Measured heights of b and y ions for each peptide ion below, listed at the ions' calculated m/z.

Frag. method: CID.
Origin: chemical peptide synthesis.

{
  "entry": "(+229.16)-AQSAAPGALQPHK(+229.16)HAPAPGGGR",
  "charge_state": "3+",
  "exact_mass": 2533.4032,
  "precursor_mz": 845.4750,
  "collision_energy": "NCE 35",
  "mz_values": [289.162,301.207,429.266,443.236,514.273,516.298,587.335,588.844,611.326,657.373,658.372,679.873,682.363,705.899,755.425,769.929,812.446,819.422,826.471,858.501,861.989,883.484,890.500,927.031,939.026,962.549,974.545,996.568,1010.064,1011.076,1046.594,1053.580,1117.609,1123.632,1124.626,1152.142,1176.680,1180.653,1313.739,1358.738,1410.792,1538.850,1651.934,1722.971,1877.046],
  "intensity_values": [2,10,18,31,4,16,33,18,80,10,90,4,43,100,8,8,27,57,12,29,4,24,2,71,94,94,27,20,24,10,49,43,18,4,57,2,12,27,8,10,33,2,2,4,2],
  "ann": ["y3","b1","b2","y5","y6","b3","b4","y10++","y7","y11++","b5","b12++","y8","y12++","b6","y13++","b7","y9","y14++","b13++","y15++","b8","y16++","b14++","y17++","b15++","y18++","b9","y19++","b16++","b17++","y20++","y21++","b19++","b10","b20++","y10","b21++","y11","b12","y12","y13","y14","y15","y17"]
}

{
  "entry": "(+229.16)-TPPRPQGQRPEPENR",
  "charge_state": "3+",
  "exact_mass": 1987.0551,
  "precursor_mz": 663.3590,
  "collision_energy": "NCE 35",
  "mz_values": [289.162,331.218,341.216,482.282,515.257,546.312,605.800,624.362,672.889,681.424,737.410,741.353,785.936,829.430,850.458,906.536,907.479],
  "intensity_values": [31,13,3,1,35,3,30,27,3,4,62,15,3,23,100,1,37],
  "ann": ["y2","b1","b4++","b7++","y4","b8++","y10++","b9++","b10++","b4","b11++","y6","b12++","y14++","b13++","b6","b14++"]
}

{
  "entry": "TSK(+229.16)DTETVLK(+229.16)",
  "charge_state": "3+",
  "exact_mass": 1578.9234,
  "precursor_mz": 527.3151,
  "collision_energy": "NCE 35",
  "mz_values": [245.184,331.190,345.242,376.276,381.713,409.763,446.235,460.287,489.360,496.759,517.800,546.345,588.428,602.835,661.372,689.476,696.429,762.419,818.518,891.462],
  "intensity_values": [2,3,2,60,4,3,10,12,100,27,55,53,17,20,11,13,3,4,3,3],
  "ann": ["y2++","b4++","y4++","y1","b5++","y5++","b6++","y6++","y2","b7++","y7++","b3","y3","b9++","b4","y4","y8++","b5","y5","b6"]
}

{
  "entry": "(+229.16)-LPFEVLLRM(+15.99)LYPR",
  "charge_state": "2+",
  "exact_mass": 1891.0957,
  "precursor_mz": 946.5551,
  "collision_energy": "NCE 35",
  "mz_values": [272.172,343.254,435.235,548.319,587.375,588.850,672.899,695.354,716.418,729.441,775.432,810.973,815.486,851.456,859.499,928.570,964.540,1041.655,1176.692,1197.756,1305.735,1344.791,1457.875,1549.856,1620.938,1717.991],
  "intensity_values": [4,39,4,5,16,2,2,5,100,11,27,93,70,14,11,73,7,4,18,7,4,2,4,11,14,7],
  "ann": ["y2","b1","y3","y4","b3","y9++","b9++","y5","b4","b10++","y12++","b11++","b5","y6","b12++","b6","y7","b7","y9","b8","y10","b9","b10","y12","b11","b12"]
}

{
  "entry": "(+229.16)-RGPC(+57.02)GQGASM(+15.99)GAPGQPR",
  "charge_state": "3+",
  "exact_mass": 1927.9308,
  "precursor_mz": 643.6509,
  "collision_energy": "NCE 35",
  "mz_values": [507.261,550.777,554.305,624.295,625.342,682.363,688.324,829.398],
  "intensity_values": [25,25,100,50,75,50,100,50],
  "ann": ["b8++","b9++","y5","b10++","y6","y7","b12++","y8"]
}

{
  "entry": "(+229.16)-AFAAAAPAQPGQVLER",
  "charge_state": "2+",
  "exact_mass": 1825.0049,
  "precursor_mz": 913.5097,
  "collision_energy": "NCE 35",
  "mz_values": [301.207,448.276,516.314,519.313,590.350,644.373,661.387,701.394,732.424,798.447,900.514,926.505,997.543,1028.573,1094.595,1165.632,1236.670,1307.707,1310.705,1378.744,1409.774,1525.812,1651.901],
  "intensity_values": [6,15,2,21,32,1,53,1,69,27,2,3,3,16,100,34,23,19,2,11,2,10,4],
  "ann": ["b1","b2","y4","b3","b4","y5","b5","y6","b6","y7","b8","y8","y9","b9","y10","y11","y12","y13","b12","y14","b13","y15","b15"]
}

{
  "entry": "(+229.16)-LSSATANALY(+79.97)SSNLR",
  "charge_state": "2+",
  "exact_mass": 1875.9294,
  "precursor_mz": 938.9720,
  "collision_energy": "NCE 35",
  "mz_values": [288.203,343.254,402.246,430.286,489.278,517.318,559.255,576.310,588.355,645.298,680.816,689.403,724.332,760.440,767.849,819.340,874.483,932.424,945.520,1003.461,1058.604,1117.504,1188.541,1289.589,1301.634,1360.626,1388.666,1447.658,1475.698,1534.690,1589.741,1702.825],
  "intensity_values": [4,41,11,32,22,32,5,38,54,12,1,49,3,55,4,49,100,15,27,49,53,60,50,59,22,26,7,30,3,59,12,29],
  "ann": ["y2","b1","y3","b2","y4","b3","y9++","y5","b4","y11++","y12++","b5","y13++","b6","y14++","y6","b7","y7","b8","y8","b9","y9","y10","y11","b10","y12","b11","y13","b12","y14","b13","b14"]
}